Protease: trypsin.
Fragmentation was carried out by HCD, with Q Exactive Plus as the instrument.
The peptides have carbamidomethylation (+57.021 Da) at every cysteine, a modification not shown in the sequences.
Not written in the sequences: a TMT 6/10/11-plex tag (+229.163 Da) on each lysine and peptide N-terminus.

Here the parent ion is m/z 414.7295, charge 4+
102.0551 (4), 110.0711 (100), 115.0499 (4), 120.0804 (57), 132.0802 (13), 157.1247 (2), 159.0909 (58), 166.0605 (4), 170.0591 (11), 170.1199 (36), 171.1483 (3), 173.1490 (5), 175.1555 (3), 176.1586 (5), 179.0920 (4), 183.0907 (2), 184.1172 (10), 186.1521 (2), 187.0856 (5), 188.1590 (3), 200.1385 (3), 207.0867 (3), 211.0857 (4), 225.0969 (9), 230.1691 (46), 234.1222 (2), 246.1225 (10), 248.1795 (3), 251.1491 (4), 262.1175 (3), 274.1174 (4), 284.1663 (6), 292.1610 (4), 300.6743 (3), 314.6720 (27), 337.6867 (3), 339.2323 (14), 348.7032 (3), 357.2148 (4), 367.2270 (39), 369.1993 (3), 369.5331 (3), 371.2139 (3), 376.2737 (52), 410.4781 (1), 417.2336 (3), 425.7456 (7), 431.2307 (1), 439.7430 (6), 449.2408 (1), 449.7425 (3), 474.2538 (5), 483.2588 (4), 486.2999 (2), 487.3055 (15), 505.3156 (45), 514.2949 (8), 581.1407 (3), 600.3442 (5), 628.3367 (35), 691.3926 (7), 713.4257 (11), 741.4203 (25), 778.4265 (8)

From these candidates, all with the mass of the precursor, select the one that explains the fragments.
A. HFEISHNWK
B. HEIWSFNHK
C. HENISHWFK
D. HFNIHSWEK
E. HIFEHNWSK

HFNIHSWEK, labeled D.

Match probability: 0.99
Peaks accounted for:
immonium E	102.0551
immonium H	110.0711
immonium F	120.0804
immonium W	159.0909
b1^2	184.1172
HS-H2O internal	207.0867
HS internal	225.0969
whole tag	230.1691
FN-CO internal	234.1222
SW-CO internal	246.1225
IH internal	251.1491
FN internal	262.1175
SW internal	274.1174
b3^2	314.6720
y3-NH3^2	337.6867
a1	339.2323
b1	367.2270
b4^2	371.2139
y1	376.2737
b5-NH3^2	431.2307
b5^2	439.7430
y5-H2O^2	449.2408
b6-H2O^2	474.2538
b6^2	483.2588
a2	486.2999
y2-H2O	487.3055
y2	505.3156
b2	514.2949
a3	600.3442
b3	628.3367
y3	691.3926
a4	713.4257
b4	741.4203
y4	778.4265